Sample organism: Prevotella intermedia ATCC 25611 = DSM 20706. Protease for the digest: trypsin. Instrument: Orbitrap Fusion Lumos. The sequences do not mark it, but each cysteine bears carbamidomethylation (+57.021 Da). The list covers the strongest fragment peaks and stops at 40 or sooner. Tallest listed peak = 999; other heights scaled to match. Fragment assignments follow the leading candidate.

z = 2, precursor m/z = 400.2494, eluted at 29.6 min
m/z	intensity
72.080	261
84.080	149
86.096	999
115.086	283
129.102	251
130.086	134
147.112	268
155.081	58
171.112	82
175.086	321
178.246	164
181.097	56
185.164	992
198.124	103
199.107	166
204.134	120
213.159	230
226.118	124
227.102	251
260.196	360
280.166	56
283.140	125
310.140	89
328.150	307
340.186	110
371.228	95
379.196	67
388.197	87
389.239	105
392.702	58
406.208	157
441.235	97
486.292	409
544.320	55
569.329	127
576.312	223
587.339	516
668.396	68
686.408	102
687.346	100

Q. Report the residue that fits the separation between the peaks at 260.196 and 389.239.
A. The distance between the peaks is 129.043, which fits the residue mass of glutamate (E), 129.043.

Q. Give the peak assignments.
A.
147.112: y1
260.196: y2
389.239: y3
486.292: y4
587.339: y5
686.408: y6
213.159: b2
129.102: y1-H2O
130.086: y1-NH3
371.228: y3-H2O
569.329: y5-H2O
668.396: y6-H2O
185.164: a2
171.112: internal TP-CO
181.097: internal TP-H2O
199.107: internal TP
227.102: internal PE
310.140: internal TPE-H2O
328.150: internal TPE
340.186: internal PEI
441.235: internal TPEI
72.080: imm V
84.080: imm K-NH3
86.096: imm L/I

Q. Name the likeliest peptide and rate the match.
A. LVTPEIK (confidence 99%)

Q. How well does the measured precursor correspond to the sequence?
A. Since the calculated m/z is 400.2498, the error works out to -1.1 ppm.

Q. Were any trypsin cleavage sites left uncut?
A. None.

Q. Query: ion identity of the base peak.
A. The annotation at m/z 86.096 is imm L/I, which stands for the immonium ion of leucine or isoleucine.